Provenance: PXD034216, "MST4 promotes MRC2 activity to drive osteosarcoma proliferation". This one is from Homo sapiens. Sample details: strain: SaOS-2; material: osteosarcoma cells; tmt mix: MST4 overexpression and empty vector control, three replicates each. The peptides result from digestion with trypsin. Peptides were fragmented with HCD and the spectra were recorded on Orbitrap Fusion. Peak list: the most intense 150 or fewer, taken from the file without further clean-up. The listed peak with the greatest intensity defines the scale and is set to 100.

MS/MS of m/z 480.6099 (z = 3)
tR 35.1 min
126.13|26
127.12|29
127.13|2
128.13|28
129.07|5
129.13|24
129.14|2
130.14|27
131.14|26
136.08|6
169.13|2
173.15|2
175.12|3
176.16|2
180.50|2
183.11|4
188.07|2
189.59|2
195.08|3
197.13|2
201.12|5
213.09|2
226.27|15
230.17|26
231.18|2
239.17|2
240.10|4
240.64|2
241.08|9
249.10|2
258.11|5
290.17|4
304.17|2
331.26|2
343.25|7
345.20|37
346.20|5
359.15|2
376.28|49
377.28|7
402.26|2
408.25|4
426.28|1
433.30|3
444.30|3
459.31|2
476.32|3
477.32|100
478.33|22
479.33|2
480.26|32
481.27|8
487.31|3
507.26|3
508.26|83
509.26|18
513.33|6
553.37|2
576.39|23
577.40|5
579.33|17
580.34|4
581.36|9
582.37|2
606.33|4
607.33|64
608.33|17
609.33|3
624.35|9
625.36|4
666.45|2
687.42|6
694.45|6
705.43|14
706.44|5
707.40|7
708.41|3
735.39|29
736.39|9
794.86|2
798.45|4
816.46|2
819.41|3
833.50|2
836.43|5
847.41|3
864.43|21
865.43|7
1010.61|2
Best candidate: [TMT6plex]-DYVQEVTK[TMT6plex] (0.99)
PTMs: a TMT 6/10/11-plex tag on the N-terminus and a TMT 6/10/11-plex tag on K8 | Molecular formula: C59[13C]8H108N12[15N]2O20 | Calculated monoisotopic mass: 1438.8073 Da | Intensity explained: 80% | Bond coverage: 7 of 7 | Protein match: Phosducin-like protein 3 (PDCL3, Q9H2J4) | Residues: 101-108 | Organism: Homo sapiens | Residues whose order the peaks leave open: none
Fragment matches:
477.32	y2
508.26	b2
607.33	b3
376.28	y1
345.20	b1
735.39	b4
127.12	reporter ion
128.13	reporter ion
130.14	reporter ion
131.14	reporter ion
126.13	reporter ion
230.17	cleaved tag
129.13	reporter ion
576.39	y3
478.33	y2 M+1
864.43	b5
509.26	b2 M+1
579.33	a3
608.33	b3 M+1
705.43	y4
736.39	b4 M+1
865.43	b5 M+1
377.28	y1 M+1
687.42	y4-H2O
136.08	immonium Y
346.20	b1 M+1
201.12	VT internal
836.43	a5
706.44	y4 M+1
258.11	QE internal
577.40	y3 M+1
580.34	a3 M+1
183.11	VT-H2O internal
240.10	QE-H2O internal
408.25	y5-H2O(2+)
609.33	b3 M+2
847.41	b5-NH3
129.14	reporter ion
459.31	y2-H2O
239.17	y2(2+)
816.46	y5-NH3
231.18	cleaved tag M+1
479.33	y2 M+2
127.13	reporter ion